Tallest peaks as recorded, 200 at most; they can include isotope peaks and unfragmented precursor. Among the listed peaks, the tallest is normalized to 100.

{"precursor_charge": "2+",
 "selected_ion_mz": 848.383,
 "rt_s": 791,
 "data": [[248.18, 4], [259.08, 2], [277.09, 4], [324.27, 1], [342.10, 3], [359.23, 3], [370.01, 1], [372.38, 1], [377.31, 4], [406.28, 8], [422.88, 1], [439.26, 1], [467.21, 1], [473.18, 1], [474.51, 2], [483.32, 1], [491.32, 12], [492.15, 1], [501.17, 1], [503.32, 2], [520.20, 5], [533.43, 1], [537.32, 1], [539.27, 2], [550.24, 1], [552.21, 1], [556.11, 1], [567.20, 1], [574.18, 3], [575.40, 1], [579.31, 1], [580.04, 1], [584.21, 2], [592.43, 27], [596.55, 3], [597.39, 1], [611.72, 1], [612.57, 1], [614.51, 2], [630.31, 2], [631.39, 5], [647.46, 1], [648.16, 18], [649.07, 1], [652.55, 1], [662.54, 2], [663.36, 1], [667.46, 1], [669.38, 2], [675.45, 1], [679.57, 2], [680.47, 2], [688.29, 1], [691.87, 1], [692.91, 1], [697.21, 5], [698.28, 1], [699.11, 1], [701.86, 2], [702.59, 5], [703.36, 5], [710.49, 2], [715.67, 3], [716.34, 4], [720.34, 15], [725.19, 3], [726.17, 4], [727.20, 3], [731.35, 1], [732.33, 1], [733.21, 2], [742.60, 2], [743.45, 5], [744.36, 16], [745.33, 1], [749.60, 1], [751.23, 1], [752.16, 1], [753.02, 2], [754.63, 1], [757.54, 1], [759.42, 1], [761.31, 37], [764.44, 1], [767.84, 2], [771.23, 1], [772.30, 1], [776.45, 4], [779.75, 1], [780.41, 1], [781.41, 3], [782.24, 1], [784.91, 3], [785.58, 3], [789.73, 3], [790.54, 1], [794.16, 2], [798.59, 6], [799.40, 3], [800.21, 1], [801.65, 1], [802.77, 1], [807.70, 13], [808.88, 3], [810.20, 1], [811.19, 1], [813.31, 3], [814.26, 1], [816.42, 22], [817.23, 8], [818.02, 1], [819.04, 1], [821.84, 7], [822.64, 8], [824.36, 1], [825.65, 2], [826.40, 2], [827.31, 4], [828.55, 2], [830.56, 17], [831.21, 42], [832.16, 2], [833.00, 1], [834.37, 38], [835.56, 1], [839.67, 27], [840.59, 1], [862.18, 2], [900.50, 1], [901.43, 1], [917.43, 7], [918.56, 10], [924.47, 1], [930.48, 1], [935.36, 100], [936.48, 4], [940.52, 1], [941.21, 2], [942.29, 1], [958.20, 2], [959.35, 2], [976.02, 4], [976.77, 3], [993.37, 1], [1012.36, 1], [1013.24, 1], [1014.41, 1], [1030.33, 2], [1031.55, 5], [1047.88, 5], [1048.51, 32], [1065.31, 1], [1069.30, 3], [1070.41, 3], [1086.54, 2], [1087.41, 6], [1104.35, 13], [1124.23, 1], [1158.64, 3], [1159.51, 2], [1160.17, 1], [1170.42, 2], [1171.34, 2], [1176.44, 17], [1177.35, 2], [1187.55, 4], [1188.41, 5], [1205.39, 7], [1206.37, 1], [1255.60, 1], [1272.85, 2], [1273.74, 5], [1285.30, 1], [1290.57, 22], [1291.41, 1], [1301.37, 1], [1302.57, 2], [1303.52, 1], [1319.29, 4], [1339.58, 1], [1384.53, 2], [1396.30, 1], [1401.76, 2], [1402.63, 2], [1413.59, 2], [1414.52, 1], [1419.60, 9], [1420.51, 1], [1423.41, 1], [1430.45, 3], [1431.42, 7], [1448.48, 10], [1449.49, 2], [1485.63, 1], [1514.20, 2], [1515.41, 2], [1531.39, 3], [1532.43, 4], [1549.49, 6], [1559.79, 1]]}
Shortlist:
  M(ox)EENQITNQTNETK, probability 0.99
PTMs: oxidation on M1
Molecular formula: C66H110N20O30S
Calculated monoisotopic mass: 1694.7417 Da
Bonds covered: 10 of 13
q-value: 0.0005
Organism: Anaerotignum neopropionicum
Measured neutral mass: 1694.751 Da
Order not fixed by the main ion series: M1-E2, N11-E12, T13-K14
Fragment annotation:
248.18	y2
259.08	b2-H2O
277.09	b2
359.23	y3-H2O
491.32	y4
492.15	y4 isotope
520.20	b4
574.18	y5-H2O
592.43	y5
630.31	b5-H2O
648.16	b5
649.07	b5 isotope
720.34	y6
733.21	a6
744.36	b6-NH3
745.33	b6-NH3 isotope
761.31	b6
816.42	y7-H2O
817.23	y7-H2O isotope
834.37	y7
835.56	y7 isotope
917.43	y8-H2O
935.36	y8
936.48	y8 isotope
1048.51	y9
1087.41	b9-NH3
1104.35	b9
1176.44	y10
1177.35	y10 isotope
1188.41	b10-NH3
1205.39	b10
1206.37	b10 isotope
1290.57	y11
1291.41	y11 isotope
1302.57	b11-NH3
1303.52	b11-NH3 isotope
1402.63	y12-NH3
1419.60	y12
1420.51	y12 isotope
1430.45	b12-H2O
1431.42	b12-NH3
1448.48	b12
1449.49	b12 isotope

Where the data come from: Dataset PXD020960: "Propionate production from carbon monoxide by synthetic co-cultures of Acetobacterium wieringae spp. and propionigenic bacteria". Species in the dataset: Acetobacterium wieringae and Anaerotignum neopropionicum DSM 3847. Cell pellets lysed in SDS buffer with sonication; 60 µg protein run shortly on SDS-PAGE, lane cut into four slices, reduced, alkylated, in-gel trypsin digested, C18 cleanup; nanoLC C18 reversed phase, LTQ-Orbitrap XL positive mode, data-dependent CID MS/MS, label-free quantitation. Conditions of this sample: strain: Acetobacterium wieringae strain JM + Anaerotignum neopropionicum DSM 3847; material: cell pellet; treatment: carbon monoxide with 20 mM acetate; medium: basal medium with 1 mM formate, 0.1 g/L yeast extract, 20 mM acetate, CO/N2/CO2 (50:30:20) headspace; time: day 15; extract: SDS lysate, in-gel trypsin digest; fraction: gel slice 3. The protease used was trypsin. MS2 fragmentation method: CID. MS2 resolution: low (0.5 m/z tolerance).